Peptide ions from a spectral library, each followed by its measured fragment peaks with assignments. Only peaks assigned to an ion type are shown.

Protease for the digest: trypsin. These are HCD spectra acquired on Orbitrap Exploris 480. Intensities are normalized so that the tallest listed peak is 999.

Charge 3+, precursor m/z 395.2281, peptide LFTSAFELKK
120.081 999 imm F
129.102 472 y(1)-H2O
130.086 234 y(1)-NH3
147.113 467 y(1)
161.092 149 internal TS-CO
171.076 74 internal TS-H2O
189.087 94 internal TS
221.128 233 internal FT-CO
233.164 336 a(2)
242.185 68 internal LK
249.123 127 internal FT
275.207 90 y(2)
388.291 76 y(3)
411.739 103 y(7)++
462.263 131 y(8)++
517.335 86 y(4)
664.402 173 y(5)
735.439 233 y(6)
822.471 305 y(7)
923.518 90 y(8)
Assignment confidence: 99%

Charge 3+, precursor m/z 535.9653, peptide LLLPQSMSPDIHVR
101.071 128 imm Q
175.119 147 y(1)
199.180 869 a(2)
226.118 425 internal PQ
227.175 999 b(2)
262.668 153 y(4)++
313.150 141 internal PQS
368.708 151 y(6)++
411.245 134 y(3)
422.880 507 y(11)+++
524.332 178 y(4)
576.285 125 y(10)-H2O++
576.780 161 y(10)-NH3++
633.814 639 y(11)++
736.410 448 y(6)
823.442 316 y(7)
954.481 162 y(8)
1041.513 636 y(9)
Assignment confidence: 99%

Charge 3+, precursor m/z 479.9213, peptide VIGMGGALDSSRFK
104.053 557 imm M
120.081 184 imm F
129.102 316 y(1)-H2O
130.086 113 y(1)-NH3
143.118 159 internal IG-CO
147.113 245 y(1)
161.074 183 internal GM-CO
171.113 102 internal IG
185.165 999 a(2)
189.069 98 internal GM
213.159 226 b(2)
519.272 343 y(10)++
584.792 134 y(11)++
613.303 788 y(12)++
624.345 222 y(5)
669.846 152 y(13)++
739.373 388 y(6)
852.456 282 y(7)
1037.537 305 y(10)
Assignment confidence: 99%

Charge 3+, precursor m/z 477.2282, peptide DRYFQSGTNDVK
101.071 167 imm Q
120.081 999 imm F
129.102 362 y(1)-H2O
130.086 107 y(1)-NH3
136.075 126 imm Y
147.113 205 y(1)
246.181 135 y(2)
255.108 65 b(2)-NH3
272.133 76 b(2)
363.166 59 internal FQS
435.199 211 b(3)
475.252 62 y(4)
554.272 88 a(4)
576.298 55 y(5)
582.263 278 b(4)
633.320 146 y(6)
710.324 99 b(5)
720.351 251 y(7)
Assignment confidence: 99%

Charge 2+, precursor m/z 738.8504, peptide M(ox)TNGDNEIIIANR
175.119 999 y(1)
249.090 513 b(2)
360.199 890 y(3)
473.282 819 y(4)
586.368 771 y(5)
699.452 461 y(6)
828.499 279 y(7)
942.534 407 y(8)
1114.580 680 y(10)
1228.623 622 y(11)
Assignment confidence: 90%